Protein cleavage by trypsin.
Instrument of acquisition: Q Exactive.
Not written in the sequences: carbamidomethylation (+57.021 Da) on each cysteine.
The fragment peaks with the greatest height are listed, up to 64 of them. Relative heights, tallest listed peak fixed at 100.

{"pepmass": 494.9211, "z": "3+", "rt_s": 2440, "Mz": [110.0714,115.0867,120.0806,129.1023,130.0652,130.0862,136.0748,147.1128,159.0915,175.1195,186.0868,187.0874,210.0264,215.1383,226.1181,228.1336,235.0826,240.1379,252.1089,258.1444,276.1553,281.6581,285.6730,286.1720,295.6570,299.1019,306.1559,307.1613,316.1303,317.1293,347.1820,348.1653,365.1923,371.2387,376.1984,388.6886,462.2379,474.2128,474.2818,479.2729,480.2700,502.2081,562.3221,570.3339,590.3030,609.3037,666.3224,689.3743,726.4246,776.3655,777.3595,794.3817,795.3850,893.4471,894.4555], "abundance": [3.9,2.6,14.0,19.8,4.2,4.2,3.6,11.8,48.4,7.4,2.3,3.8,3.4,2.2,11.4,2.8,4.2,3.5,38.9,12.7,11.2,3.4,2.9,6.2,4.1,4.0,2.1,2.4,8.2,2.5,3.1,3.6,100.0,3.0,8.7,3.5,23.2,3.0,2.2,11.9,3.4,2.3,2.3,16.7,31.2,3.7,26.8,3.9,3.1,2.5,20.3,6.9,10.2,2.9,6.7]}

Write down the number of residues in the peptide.
Residues: 12.

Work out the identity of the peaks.
110.07 immonium H | 120.08 immonium F | 129.10 y1-H2O | 130.09 y1-NH3 | 147.11 y1 | 159.09 immonium W | 186.09 int(QG) | 226.12 int(PQ) | 228.13 int(QV) | 235.08 b2-NH3 | 252.11 b2 | 258.14 y2-H2O | 276.16 y2 | 295.66 b5++ | 316.13 int(WE) | 347.18 b3-H2O | 348.17 b3-NH3 | 365.19 b3 | 388.69 y6-H2O++ | 590.30 b5 | 609.30 y4 | 666.32 y5 | 689.37 b6 | 776.37 y6-H2O | 777.36 y6-NH3 | 794.38 y6 | 893.45 y7

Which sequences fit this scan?
NHIPQVQGFWEK (0.99)